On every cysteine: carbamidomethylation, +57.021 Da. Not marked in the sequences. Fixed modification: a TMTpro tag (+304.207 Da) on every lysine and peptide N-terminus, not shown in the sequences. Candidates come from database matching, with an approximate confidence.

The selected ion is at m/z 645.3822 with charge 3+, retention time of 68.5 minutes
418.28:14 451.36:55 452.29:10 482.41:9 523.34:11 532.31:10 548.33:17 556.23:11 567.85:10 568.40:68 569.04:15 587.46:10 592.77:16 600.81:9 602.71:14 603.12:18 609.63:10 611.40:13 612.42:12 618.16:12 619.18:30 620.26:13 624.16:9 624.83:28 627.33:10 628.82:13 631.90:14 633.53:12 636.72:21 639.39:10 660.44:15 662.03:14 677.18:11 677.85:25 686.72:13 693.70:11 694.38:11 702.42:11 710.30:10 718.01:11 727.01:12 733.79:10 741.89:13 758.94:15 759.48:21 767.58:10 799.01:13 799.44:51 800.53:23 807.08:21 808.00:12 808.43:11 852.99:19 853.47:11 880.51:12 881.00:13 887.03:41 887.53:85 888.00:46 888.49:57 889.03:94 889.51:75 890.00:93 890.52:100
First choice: LLKGDLAYNYR (0.99)
Modifications: only the fixed ones
Molecular formula: C77[13C]14H146N18[15N]4O23
Residues whose order the peaks leave open: K3-D5, L6-A7, Y8-N9
Fragment assignments:
418.28 14 b1+
451.36 55 unassigned
452.29 10 unassigned
482.41 9 unassigned
523.34 11 unassigned
532.31 10 unassigned
548.33 17 unassigned
556.23 11 unassigned
567.85 10 unassigned
568.40 68 b5++
569.04 15 unassigned
587.46 10 unassigned
592.77 16 unassigned
600.81 9 unassigned
602.71 14 unassigned
603.12 18 unassigned
609.63 10 unassigned
611.40 13 unassigned
612.42 12 unassigned
618.16 12 unassigned
619.18 30 unassigned
620.26 13 unassigned
624.16 9 unassigned
624.83 28 unassigned
627.33 10 unassigned
628.82 13 unassigned
631.90 14 unassigned
633.53 12 unassigned
636.72 21 unassigned
639.39 10 unassigned
660.44 15 b7++
662.03 14 unassigned
677.18 11 unassigned
677.85 25 unassigned
686.72 13 unassigned
693.70 11 unassigned
694.38 11 unassigned
702.42 11 y9++
710.30 10 unassigned
718.01 11 unassigned
727.01 12 unassigned
733.79 10 unassigned
741.89 13 unassigned
758.94 15 y10++
759.48 21 unassigned
767.58 10 unassigned
799.01 13 b9++
799.44 51 y6+
800.53 23 y6+ M+1
807.08 21 unassigned
808.00 12 unassigned
808.43 11 unassigned
852.99 19 unassigned
853.47 11 unassigned
880.51 12 b10++
881.00 13 unassigned
887.03 41 unassigned
887.53 85 unassigned
888.00 46 unassigned
888.49 57 unassigned
889.03 94 unassigned
889.51 75 unassigned
890.00 93 unassigned
890.52 100 unassigned

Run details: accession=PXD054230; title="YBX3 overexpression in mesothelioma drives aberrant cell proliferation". The origin of the sample is Homo sapiens. Proteins were digested with trypsin. Peptides were fragmented with CID and the spectra were recorded on Orbitrap Fusion Lumos. Fragment masses are of low resolution, good to about 0.5 m/z.